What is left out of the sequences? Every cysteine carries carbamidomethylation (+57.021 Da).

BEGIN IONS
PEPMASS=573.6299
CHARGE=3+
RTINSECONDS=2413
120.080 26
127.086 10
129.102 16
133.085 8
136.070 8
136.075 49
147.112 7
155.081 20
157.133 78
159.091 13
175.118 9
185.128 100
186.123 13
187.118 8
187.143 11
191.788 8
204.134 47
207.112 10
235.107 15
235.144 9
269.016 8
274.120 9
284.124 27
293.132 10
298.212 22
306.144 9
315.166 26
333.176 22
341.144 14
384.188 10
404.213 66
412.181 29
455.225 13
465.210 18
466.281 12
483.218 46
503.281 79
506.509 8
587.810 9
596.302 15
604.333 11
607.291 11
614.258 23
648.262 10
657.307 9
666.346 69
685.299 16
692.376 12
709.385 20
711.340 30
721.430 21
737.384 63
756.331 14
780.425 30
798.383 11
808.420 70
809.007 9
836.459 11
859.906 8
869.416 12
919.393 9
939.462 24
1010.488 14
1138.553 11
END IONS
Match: ALLPGEGAAMAAYVAEGK, near certain
Calculated mass: 1717.8709 Da
Error: -1.8 ppm
Backbone bonds with an ion: 13 of 17
Neutral mass: 1717.868 Da
Matched peaks:
- 185.128: b2
- 503.281: y5
- 157.133: a2
- 808.420: y8
- 666.346: y6
- 404.213: y4
- 737.384: y7
- 136.075: Imm-Y
- 204.134: y2
- 483.218: int(PGEGAA)
- 780.425: b9
- 711.340: y15^2+
- 412.181: int(PGEGA)
- 284.124: int(PGE)
- 315.166: y3-18
- 939.462: y9
- 333.176: y3
- 298.212: b3
- 709.385: b8
- 155.081: int(PG)
- 129.102: y1-18
- 235.107: int(AY)
- 341.144: int(PGEG)
- 1010.488: y10
- 186.123: y2-18
- 1138.553: y12
- 207.112: int(AY-28)
- 127.086: int(PG-28)
- 274.120: int(AAM)
- 306.144: int(AAY)
- 147.112: y1

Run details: The protease used was trypsin. Instrument for these spectra: Orbitrap Fusion.